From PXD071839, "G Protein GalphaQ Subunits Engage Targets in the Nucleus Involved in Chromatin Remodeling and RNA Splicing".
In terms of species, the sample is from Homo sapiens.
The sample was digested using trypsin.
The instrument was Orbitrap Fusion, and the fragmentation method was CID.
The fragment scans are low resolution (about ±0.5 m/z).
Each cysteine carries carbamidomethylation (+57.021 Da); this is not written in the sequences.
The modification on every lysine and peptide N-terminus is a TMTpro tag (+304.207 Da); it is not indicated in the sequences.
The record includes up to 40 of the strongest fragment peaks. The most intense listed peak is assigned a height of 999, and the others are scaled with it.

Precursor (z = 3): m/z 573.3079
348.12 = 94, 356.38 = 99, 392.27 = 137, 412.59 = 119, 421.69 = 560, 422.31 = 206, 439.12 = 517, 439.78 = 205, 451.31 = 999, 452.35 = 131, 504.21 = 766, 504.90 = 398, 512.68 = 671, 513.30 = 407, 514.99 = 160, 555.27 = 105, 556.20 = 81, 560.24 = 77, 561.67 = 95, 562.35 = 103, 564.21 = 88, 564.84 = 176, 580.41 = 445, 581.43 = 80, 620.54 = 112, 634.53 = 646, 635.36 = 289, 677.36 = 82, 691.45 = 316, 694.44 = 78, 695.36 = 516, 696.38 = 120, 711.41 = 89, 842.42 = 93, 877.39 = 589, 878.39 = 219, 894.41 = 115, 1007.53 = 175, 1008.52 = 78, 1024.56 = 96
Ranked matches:
1. EEMEAFPEK: 60%
2. none of these: 40%
Observed mass: 1716.902 Da
Ions assigned:
451.31,y1
580.41,y2
677.36,y3
1024.56,y6
512.68,y6++
694.44,b3
894.41,b5
634.53,b8++
562.35,y2-H2O
1007.53,y6-NH3
412.59,b4++ or y4++
452.35,y1 isotope
581.43,y2 isotope
1008.52,y6-NH3 isotope